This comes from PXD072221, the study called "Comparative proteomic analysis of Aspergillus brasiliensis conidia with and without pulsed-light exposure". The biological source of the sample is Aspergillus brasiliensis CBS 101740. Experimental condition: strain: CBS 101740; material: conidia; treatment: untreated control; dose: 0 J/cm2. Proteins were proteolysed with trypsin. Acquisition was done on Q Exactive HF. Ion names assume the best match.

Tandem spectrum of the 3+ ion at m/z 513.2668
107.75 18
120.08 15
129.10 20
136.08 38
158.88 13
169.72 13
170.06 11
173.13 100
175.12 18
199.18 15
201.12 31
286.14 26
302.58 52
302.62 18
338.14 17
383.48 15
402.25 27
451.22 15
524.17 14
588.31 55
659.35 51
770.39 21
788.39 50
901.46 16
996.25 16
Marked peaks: y1 +R at 175.12, y3 +IN at 402.25, y5 +GE at 588.31, y6 +A at 659.35, y7 +E at 788.39, b2 +SI at 201.12, y7-H2O at 770.39, a2 at 173.13, internal SSYI at 451.22, Y immonium at 136.08
Rank 1: SIVSSYIEAGEINR
How sure: very strong, 99%
Modifications: none | Molecular formula: C66H108N18O24 | Share of listed intensity explained: 59% | Backbone bonds with an ion: 6 of 13 | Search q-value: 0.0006 | Protein match: Nephrocystin 3-like N-terminal domain-containing protein (ASPBRDRAFT_211648, A0A1L9U3L0) | Protein's organism: Aspergillus brasiliensis | Precursor neutral mass: 1536.779 Da